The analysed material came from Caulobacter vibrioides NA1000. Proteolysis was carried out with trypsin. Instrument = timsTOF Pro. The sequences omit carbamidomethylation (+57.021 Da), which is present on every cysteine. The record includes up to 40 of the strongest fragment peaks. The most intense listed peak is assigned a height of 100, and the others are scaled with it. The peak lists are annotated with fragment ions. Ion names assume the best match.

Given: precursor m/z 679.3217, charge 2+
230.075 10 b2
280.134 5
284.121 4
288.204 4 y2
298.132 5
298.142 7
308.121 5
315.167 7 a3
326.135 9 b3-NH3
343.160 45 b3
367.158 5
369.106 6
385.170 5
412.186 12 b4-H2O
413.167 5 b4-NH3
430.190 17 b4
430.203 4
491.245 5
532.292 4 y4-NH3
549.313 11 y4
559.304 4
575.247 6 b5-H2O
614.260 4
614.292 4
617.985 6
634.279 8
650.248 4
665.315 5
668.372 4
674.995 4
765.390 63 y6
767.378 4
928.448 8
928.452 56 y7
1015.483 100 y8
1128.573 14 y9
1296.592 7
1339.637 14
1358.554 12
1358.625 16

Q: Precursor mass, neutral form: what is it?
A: Subtract 1.00728 from the m/z and multiply the result by 2: 1356.629 Da.

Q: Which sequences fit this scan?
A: NDLSYSENFLR [very strong, 99%]

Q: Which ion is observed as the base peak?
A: The identity of the m/z 1015.483 peak is y8: the last 8 residues (SYSENFLR), charge 1+.

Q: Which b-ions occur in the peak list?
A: b2, b3 and b4.